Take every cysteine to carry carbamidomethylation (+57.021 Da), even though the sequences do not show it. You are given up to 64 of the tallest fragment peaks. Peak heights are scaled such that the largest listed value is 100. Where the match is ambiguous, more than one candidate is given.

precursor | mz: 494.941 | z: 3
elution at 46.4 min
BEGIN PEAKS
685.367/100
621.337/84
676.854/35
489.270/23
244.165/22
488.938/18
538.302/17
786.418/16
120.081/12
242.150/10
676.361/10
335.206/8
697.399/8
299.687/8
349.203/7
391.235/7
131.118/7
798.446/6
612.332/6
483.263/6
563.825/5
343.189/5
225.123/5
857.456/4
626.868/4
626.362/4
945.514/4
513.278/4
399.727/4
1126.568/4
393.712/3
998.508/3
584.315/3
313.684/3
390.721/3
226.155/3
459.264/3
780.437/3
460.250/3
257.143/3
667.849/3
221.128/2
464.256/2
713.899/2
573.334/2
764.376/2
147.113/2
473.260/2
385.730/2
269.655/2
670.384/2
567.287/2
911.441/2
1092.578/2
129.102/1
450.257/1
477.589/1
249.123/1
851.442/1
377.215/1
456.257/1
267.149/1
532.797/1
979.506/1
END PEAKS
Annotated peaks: 147.113 y1 +K; 244.165 y2 +P; 391.235 y3 +F; 538.302 y4 +F; 269.655 y4^2; 685.367 y5 +F; 343.189 y5^2; 786.418 y6 +T; 393.712 y6^2; 857.456 y7 +A; 563.825 y9^2 +RI; 621.337 y10^2 +D; 242.150 b2 +LQ; 513.278 b4 +DR; 257.143 b4^2; 626.362 b5 +I; 313.684 b5^2; 697.399 b6 +A; 349.203 b6^2; 798.446 b7 +T; 399.727 b7^2; 945.514 b8 +F; 473.260 b8^2; 1092.578 b9 +F; 129.102 y1-H2O; 226.155 y2-H2O; 612.332 y10-H2O^2; 676.361 y11-H2O^2; 676.854 y11-NH3^2; 225.123 b2-NH3; 780.437 b7-H2O; 390.721 b7-H2O^2; 464.256 b8-H2O^2; 488.938 p-H2O^3; 489.270 p-NH3^3; 221.128 internal TF-CO; 249.123 internal TF; 456.257 internal DRIA; 120.081 Imm-F
Candidate peptides:
  LQDRIATFFFPK - confident, 99%
Modified residues: none | Calculated mass: 1481.8031 Da | Bond coverage: 10 of 11 | Order not fixed by the main ion series: L1-Q2

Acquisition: These are HCD spectra. Origin: chemical peptide synthesis.